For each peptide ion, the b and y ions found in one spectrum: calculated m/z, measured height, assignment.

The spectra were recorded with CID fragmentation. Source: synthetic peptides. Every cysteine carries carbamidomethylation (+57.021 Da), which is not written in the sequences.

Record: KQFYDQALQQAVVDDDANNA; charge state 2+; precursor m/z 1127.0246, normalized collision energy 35
318.141  1% [y(3)+], 389.178  2% [y(4)+], 404.229  1% [b(3)+], 504.205  2% [y(5)+], 567.293  6% [b(4)+], 619.232  4% [y(6)+], 661.330  1% [b(11)++], 682.320  16% [b(5)+],
734.259  21% [y(7)+], 760.399  1% [b(13)++], 810.378  13% [b(6)+], 833.327  45% [y(8)+], 875.426  2% [b(15)++], 881.415  21% [b(7)+], 932.396  26% [y(9)+], 968.458  7% [b(17)++],
994.499  61% [b(8)+], 1003.433  26% [y(10)+], 1025.479  13% [b(18)++], 1082.501  29% [b(19)++], 1131.491  1% [y(11)+], 1250.616  43% [b(10)+], 1259.550  31% [y(12)+], 1321.654  45% [b(11)+],
1372.634  15% [y(13)+], 1420.722  100% [b(12)+], 1443.671  7% [y(14)+], 1519.790  85% [b(13)+], 1571.730  8% [y(15)+], 1634.817  14% [b(14)+], 1686.757  4% [y(16)+], 1749.844  6% [b(15)+],
1849.820  2% [y(17)+], 1864.871  4% [b(16)+], 1935.908  6% [b(17)+], 1996.888  2% [y(18)+]

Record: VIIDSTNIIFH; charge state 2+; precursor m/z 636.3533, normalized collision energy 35
213.160  27% [b(2)+], 303.145  10% [y(2)+], 326.244  10% [b(3)+], 416.222  32% [y(7)++], 416.229  32% [y(3)+], 441.271  12% [b(4)+], 473.735  1% [y(8)++], 528.303  5% [b(5)+],
529.313  8% [y(4)+], 530.277  54% [y(9)++], 586.819  7% [y(10)++], 629.350  1% [b(6)+], 643.356  6% [y(5)+], 743.393  3% [b(7)+], 744.404  18% [y(6)+], 831.436  28% [y(7)+],
856.477  18% [b(8)+], 946.463  53% [y(8)+], 969.562  7% [b(9)+], 1059.547  100% [y(9)+], 1116.630  2% [b(10)+], 1172.631  1% [y(10)+]

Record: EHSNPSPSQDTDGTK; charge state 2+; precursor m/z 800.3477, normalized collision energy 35
248.160  1% [y(2)+], 267.109  9% [b(2)+], 305.182  11% [y(3)+], 354.141  4% [b(3)+], 375.164  1% [b(7)++], 420.209  2% [y(4)+], 426.191  1% [y(8)++], 468.184  11% [b(4)+],
518.233  1% [y(10)++], 521.257  13% [y(5)+], 565.237  2% [b(5)+], 566.759  2% [y(11)++], 590.747  1% [b(11)++], 636.284  8% [y(6)+], 648.260  1% [b(12)++], 652.269  9% [b(6)+],
667.297  2% [y(13)++], 676.771  1% [b(13)++], 727.295  4% [b(14)++], 735.826  9% [y(14)++], 749.321  1% [b(7)+], 764.342  7% [y(7)+], 836.353  2% [b(8)+], 851.374  3% [y(8)+],
948.427  48% [y(9)+], 964.412  3% [b(9)+], 1035.459  14% [y(10)+], 1079.439  7% [b(10)+], 1132.512  100% [y(11)+], 1180.487  1% [b(11)+], 1246.555  22% [y(12)+], 1295.513  11% [b(12)+],
1333.587  35% [y(13)+], 1352.535  1% [b(13)+], 1453.583  1% [b(14)+]

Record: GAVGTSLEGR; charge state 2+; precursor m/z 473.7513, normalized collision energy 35
129.066  1% [b(2)+], 175.119  2% [y(1)+], 228.134  20% [b(3)+], 232.140  24% [y(2)+], 281.153  1% [y(5)++], 285.156  9% [b(4)+], 331.677  1% [y(6)++], 360.188  1% [y(7)++],
361.183  26% [y(3)+], 386.203  18% [b(5)+], 409.722  94% [y(8)++], 445.241  3% [y(9)++], 473.235  1% [b(6)+], 561.299  55% [y(5)+], 586.320  12% [b(7)+], 662.347  32% [y(6)+],
715.362  10% [b(8)+], 719.368  100% [y(7)+], 772.384  2% [b(9)+], 818.437  6% [y(8)+], 889.474  1% [y(9)+]

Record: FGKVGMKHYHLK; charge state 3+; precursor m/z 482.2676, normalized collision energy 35
147.113  5% [y(1)+], 167.100  1% [b(3)++], 199.132  1% [y(3)++], 205.097  2% [b(2)+], 245.145  1% [b(5)++], 260.197  7% [y(2)+], 333.192  6% [b(3)+], 349.193  60% [y(5)++],
374.712  16% [b(7)++], 397.256  9% [y(3)+], 413.240  5% [y(6)++], 432.261  19% [b(4)+], 443.242  7% [b(8)++], 489.282  3% [b(5)+], 507.271  13% [y(8)++], 524.773  4% [b(9)++],
556.805  22% [y(9)++], 560.319  21% [y(4)+], 593.303  31% [b(10)++], 620.323  25% [b(6)+], 620.853  25% [y(10)++], 649.364  100% [y(11)++], 649.845  100% [b(11)++], 697.378  22% [y(5)+],
748.417  24% [b(7)+], 825.473  1% [y(6)+], 885.476  1% [b(8)+], 956.513  1% [y(7)+], 1013.535  1% [y(8)+], 1048.540  1% [b(9)+], 1112.603  1% [y(9)+]

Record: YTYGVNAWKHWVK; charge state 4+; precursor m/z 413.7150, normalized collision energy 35
123.594  1% [y(2)++], 147.113  2% [y(1)+], 216.634  1% [y(3)++], 233.143  1% [y(5)+++], 246.181  1% [y(2)+], 265.118  10% [b(2)+], 285.163  1% [y(4)++], 295.169  1% [y(6)+++],
318.848  1% [y(7)+++], 349.211  2% [y(5)++], 356.863  9% [y(8)+++], 389.886  2% [y(9)+++], 407.533  8% [b(10)+++], 408.893  1% [y(10)+++], 428.182  1% [b(3)+], 432.261  1% [y(3)+],
442.250  4% [y(6)++], 463.247  100% [y(11)+++], 469.560  1% [b(11)+++], 477.769  5% [y(7)++], 485.203  7% [b(4)+], 496.930  19% [y(12)+++], 502.582  1% [b(12)+++], 534.791  16% [y(8)++],
542.267  1% [b(9)++], 569.319  3% [y(4)+], 584.271  5% [b(5)+], 584.325  5% [y(9)++], 610.796  1% [b(10)++], 612.835  30% [y(10)++], 694.367  1% [y(11)++], 697.414  1% [y(5)+],
698.314  1% [b(6)+], 744.891  1% [y(12)++], 753.370  1% [b(12)++], 769.352  1% [b(7)+], 883.494  1% [y(6)+], 954.531  1% [y(7)+], 955.431  1% [b(8)+]

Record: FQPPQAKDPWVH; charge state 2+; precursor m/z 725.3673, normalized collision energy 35
255.145  1% [y(2)+], 276.134  3% [b(2)+], 373.187  1% [b(3)+], 391.203  1% [y(6)++], 399.219  1% [b(7)++], 441.224  1% [y(3)+], 470.240  1% [b(4)+], 490.751  1% [y(8)++],
505.259  1% [b(9)++], 538.277  22% [y(4)+], 539.277  8% [y(9)++], 587.804  100% [y(10)++], 598.298  1% [b(5)+], 647.833  3% [b(11)++], 651.833  1% [y(11)++], 653.304  2% [y(5)+],
669.336  1% [b(6)+], 781.399  1% [y(6)+], 797.430  1% [b(7)+], 852.436  1% [y(7)+], 912.457  20% [b(8)+], 980.495  1% [y(8)+], 1077.548  3% [y(9)+], 1174.600  10% [y(10)+],
1195.589  1% [b(10)+], 1294.658  7% [b(11)+], 1302.659  1% [y(11)+]

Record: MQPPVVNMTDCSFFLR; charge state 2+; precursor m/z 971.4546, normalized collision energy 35
288.203  2% [y(2)+], 357.159  3% [b(3)+], 435.271  10% [y(3)+], 454.212  1% [b(4)+], 523.242  1% [y(8)++], 553.280  9% [b(5)+], 582.340  9% [y(4)+], 588.762  1% [y(9)++],
645.784  1% [y(10)++], 652.349  34% [b(6)+], 669.372  8% [y(5)+], 695.318  1% [y(11)++], 744.852  1% [y(12)++], 766.392  9% [b(7)+], 793.379  9% [y(13)++], 829.403  37% [y(6)+],
897.432  19% [b(8)+], 905.934  8% [y(15)++], 944.429  23% [y(7)+], 998.480  6% [b(9)+], 1045.477  27% [y(8)+], 1113.507  12% [b(10)+], 1176.518  22% [y(9)+], 1273.537  6% [b(11)+],
1290.561  77% [y(10)+], 1360.569  3% [b(12)+], 1389.629  39% [y(11)+], 1488.697  3% [y(12)+], 1507.638  3% [b(13)+], 1585.750  26% [y(13)+], 1654.706  4% [b(14)+], 1682.803  100% [y(14)+],
1767.790  7% [b(15)+]

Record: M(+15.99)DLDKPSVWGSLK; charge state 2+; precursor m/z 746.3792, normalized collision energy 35
260.197  3% [y(2)+], 263.070  9% [b(2)+], 345.203  1% [y(6)++], 347.229  3% [y(3)+], 376.154  16% [b(3)+], 388.719  1% [y(7)++], 402.184  1% [b(7)++], 404.250  8% [y(4)+],
437.245  1% [y(8)++], 491.181  29% [b(4)+], 501.293  8% [y(9)++], 544.758  2% [b(9)++], 558.806  3% [y(10)++], 573.268  3% [b(10)++], 590.330  16% [y(5)+], 615.348  22% [y(11)++],
619.276  4% [b(5)+], 672.862  5% [y(12)++], 673.326  6% [b(12)++], 689.398  5% [y(6)+], 776.430  6% [y(7)+], 803.360  1% [b(7)+], 873.483  100% [y(8)+], 902.429  7% [b(8)+],
1001.578  32% [y(9)+], 1088.508  5% [b(9)+], 1116.605  18% [y(10)+], 1145.530  2% [b(10)+], 1229.689  5% [y(11)+], 1232.562  3% [b(11)+], 1344.716  3% [y(12)+], 1345.646  7% [b(12)+]

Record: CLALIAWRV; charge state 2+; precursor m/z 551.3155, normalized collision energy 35
266.156  1% [y(4)++], 274.122  23% [b(2)+], 274.187  23% [y(2)+], 345.159  37% [b(3)+], 458.243  35% [b(4)+], 460.267  29% [y(3)+], 471.300  2% [y(8)++], 492.776  100% [b(8)++],
531.304  50% [y(4)+], 571.327  22% [b(5)+], 642.364  19% [b(6)+], 644.388  44% [y(5)+], 757.472  23% [y(6)+], 828.444  41% [b(7)+], 828.509  41% [y(7)+], 941.593  1% [y(8)+],
984.545  1% [b(8)+]

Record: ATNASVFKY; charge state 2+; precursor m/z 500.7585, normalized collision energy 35
173.092  21% [b(2)+], 182.081  72% [y(1)+], 278.660  1% [y(4)++], 287.135  13% [b(3)+], 310.176  57% [y(2)+], 322.176  1% [y(5)++], 358.172  42% [b(4)+], 410.222  45% [b(8)++],
414.716  21% [y(7)++], 445.204  17% [b(5)+], 457.245  67% [y(3)+], 465.240  13% [y(8)++], 544.273  28% [b(6)+], 556.313  33% [y(4)+], 643.345  90% [y(5)+], 691.341  47% [b(7)+],
714.382  32% [y(6)+], 819.436  100% [b(8)+], 828.425  91% [y(7)+], 929.473  2% [y(8)+]

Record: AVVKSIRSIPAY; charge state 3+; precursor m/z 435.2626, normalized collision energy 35
171.113  5% [b(2)+], 182.081  20% [y(1)+], 243.158  1% [b(5)++], 253.118  2% [y(2)+], 270.181  5% [b(3)+], 299.700  1% [b(6)++], 350.171  7% [y(3)+], 353.698  3% [y(6)++],
398.276  1% [b(4)+], 410.240  1% [y(7)++], 477.808  8% [b(9)++], 485.308  1% [b(5)+], 517.803  1% [y(9)++], 526.335  4% [b(10)++], 550.287  1% [y(5)+], 561.853  100% [b(11)++],
567.338  2% [y(10)++], 598.392  2% [b(6)+], 706.388  1% [y(6)+], 754.493  1% [b(7)+], 906.504  1% [y(8)+], 954.609  1% [b(9)+]